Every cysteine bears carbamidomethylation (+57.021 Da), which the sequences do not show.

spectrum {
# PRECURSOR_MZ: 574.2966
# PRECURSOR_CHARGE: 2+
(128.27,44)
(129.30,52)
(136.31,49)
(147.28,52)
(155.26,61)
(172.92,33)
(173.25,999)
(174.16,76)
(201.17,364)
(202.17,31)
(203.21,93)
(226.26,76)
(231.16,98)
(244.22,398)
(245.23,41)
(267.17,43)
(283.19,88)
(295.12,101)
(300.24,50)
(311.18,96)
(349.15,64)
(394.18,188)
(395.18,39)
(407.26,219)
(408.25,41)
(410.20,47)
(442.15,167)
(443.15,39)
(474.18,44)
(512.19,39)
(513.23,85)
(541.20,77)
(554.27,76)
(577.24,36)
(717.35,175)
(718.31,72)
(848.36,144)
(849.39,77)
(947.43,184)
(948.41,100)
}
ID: TVVMYFYPK
Assignment confidence: very high
Modifications: none
Chemical formula: C57H82N10O13S
Calculated monoisotopic mass: 1146.5784 Da
Cleavages seen: 7 of 8
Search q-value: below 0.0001
From protein: thioredoxin-dependent peroxiredoxin (Tery_3959, Q10XN9)
Residues the ladder does not order: T1-V2
Interpreted peaks: 147.28 = y1, 244.22 = y2, 407.26 = y3, 554.27 = y4, 717.35 = y5, 848.36 = y6, 947.43 = y7, 474.18 = y7^2+, 201.17 = b2, 300.24 = b3, 226.26 = y2-H2O, 283.19 = b3-NH3, 577.24 = b5-NH3, 173.25 = a2, 408.25 = y3 M+1, 718.31 = y5 M+1, 849.39 = y6 M+1, 948.41 = y7 M+1

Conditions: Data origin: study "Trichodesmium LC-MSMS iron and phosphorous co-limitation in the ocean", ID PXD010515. Organism: Trichodesmium erythraeum IMS101. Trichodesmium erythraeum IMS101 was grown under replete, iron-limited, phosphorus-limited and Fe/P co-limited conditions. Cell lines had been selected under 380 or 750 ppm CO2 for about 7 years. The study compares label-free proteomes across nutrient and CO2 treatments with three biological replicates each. The sample: strain: IMS101. Protein cleavage by trypsin. Mass spectrometer: Orbitrap Fusion. Fragment masses are of low resolution, good to about 0.5 m/z.